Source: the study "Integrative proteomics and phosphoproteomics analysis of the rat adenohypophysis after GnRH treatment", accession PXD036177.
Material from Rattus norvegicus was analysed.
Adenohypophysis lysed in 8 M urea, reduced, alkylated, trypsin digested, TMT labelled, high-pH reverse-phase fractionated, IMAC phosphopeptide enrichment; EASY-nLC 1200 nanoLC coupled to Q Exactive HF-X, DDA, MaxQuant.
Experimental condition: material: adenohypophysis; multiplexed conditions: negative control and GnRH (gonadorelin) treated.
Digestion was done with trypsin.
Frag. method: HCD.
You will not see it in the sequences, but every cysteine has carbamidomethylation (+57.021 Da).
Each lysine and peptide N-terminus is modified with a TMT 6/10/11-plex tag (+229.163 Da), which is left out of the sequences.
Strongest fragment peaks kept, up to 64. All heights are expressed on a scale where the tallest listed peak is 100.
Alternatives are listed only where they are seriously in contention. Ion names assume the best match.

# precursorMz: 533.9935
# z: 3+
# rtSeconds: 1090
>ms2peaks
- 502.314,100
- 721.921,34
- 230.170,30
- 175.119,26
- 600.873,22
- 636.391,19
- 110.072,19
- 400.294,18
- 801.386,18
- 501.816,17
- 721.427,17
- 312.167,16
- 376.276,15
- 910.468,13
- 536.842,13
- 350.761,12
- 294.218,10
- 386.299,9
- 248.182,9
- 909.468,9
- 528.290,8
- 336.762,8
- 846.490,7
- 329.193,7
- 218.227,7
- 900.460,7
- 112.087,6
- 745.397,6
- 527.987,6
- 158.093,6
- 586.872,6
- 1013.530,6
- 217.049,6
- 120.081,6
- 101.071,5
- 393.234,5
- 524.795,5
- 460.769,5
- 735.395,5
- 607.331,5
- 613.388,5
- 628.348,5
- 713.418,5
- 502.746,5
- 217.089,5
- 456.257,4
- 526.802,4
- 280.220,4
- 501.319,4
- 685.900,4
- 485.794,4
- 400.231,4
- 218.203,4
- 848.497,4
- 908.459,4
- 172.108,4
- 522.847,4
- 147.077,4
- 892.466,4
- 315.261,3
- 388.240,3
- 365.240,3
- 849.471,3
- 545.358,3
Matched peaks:
mz,ion
175.119,y1
329.193,y3
400.231,y4
528.290,y5
801.386,y8
900.460,y9
1013.530,y10
294.218,b1++
350.761,b2++
400.294,b3++
536.842,b6++
600.873,b7++
636.391,b8++
158.093,y1-NH3
312.167,y3-NH3
527.987,p-H2O+++
101.071,immonium Q
112.087,immonium R-NH3
230.170,whole tag
Sequence: KLVGSEQAPGR
Probability: 0.99
Alternatives: n/a
Error: +4.8 ppm
Share of listed intensity explained: 37%
Source protein: Rab-like protein 6 (Rabl6, A6JT87)
Taxon: Rattus norvegicus
Observed mass: 1598.959 Da
Residues whose order the peaks leave open: G4-E6, P9-G10